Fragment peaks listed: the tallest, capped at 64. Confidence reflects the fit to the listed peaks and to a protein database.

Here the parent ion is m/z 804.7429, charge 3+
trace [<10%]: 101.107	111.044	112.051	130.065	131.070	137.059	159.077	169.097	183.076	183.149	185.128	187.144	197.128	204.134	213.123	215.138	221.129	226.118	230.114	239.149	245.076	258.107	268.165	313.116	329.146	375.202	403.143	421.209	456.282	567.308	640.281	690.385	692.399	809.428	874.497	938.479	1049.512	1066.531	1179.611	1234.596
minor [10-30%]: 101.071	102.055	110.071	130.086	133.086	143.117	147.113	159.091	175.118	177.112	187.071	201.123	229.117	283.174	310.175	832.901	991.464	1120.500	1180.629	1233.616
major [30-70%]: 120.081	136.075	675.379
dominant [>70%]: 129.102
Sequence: KVEVYADADEILQEEIKEYK
How sure: almost certain
PTMs: none; Molecular formula: C108H170N24O38; Precursor error: -1.6 ppm; Bond coverage: 11 of 19; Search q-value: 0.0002; Protein match: E3 ubiquitin-protein ligase BRE1B (RNF40, O75150); Organism: Homo sapiens; Precursor neutral mass: 2411.207 Da
Peaks accounted for: 147.11 (y1) | 310.18 (y2) | 567.31 (y4) | 809.43 (y6) | 938.48 (y7) | 1066.53 (y8) | 1179.61 (y9) | 456.28 (b4) | 690.39 (b6) | 991.46 (b9) | 1120.50 (b10) | 1233.62 (b11) | 129.10 (y1-H2O) | 130.09 (y1-NH3) | 421.21 (y3-H2O) | 1049.51 (y8-NH3) | 101.11 (a1) | 258.11 (internal-ADA) | 101.07 (immonium Q) | 102.06 (immonium E) | 136.08 (immonium Y)

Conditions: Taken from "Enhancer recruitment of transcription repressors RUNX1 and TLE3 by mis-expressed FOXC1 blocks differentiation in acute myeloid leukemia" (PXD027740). The sample was obtained from Homo sapiens. The digest was prepared with trypsin. The fragmentation method was HCD, and the measurements were made on Q Exactive.